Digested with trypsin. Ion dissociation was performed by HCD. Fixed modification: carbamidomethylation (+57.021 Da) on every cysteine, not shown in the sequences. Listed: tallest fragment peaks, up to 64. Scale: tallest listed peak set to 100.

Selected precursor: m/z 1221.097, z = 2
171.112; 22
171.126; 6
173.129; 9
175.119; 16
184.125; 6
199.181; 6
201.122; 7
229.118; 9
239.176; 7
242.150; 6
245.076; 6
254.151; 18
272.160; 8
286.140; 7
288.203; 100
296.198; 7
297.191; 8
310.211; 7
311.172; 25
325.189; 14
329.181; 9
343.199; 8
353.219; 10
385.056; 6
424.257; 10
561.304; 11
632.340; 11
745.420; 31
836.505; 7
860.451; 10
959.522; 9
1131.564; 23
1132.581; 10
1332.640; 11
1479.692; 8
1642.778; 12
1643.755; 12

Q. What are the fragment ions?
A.
| m/z | ion |
|---|---|
| 171.11 | b2 |
| 173.13 | SL-CO internal |
| 175.12 | y1 |
| 201.12 | SL internal |
| 229.12 | ID internal |
| 242.15 | b3 |
| 245.08 | DE internal |
| 254.15 | ASL-H2O internal |
| 272.16 | ASL internal |
| 288.20 | y2 |
| 311.17 | b4-H2O |
| 329.18 | b4 |
| 343.20 | LAAS internal |
| 424.26 | b5-H2O |
| 561.30 | y5 |
| 632.34 | y6 |
| 745.42 | y7 |
| 860.45 | y8 |
| 959.52 | y9 |
| 1131.56 | y11 |
| 1332.64 | y13 |
| 1479.69 | y14 |
| 1642.78 | y15 |

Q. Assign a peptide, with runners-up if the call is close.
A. AVASLIDEYFSNGDVDLAASDLR, almost certain, 99%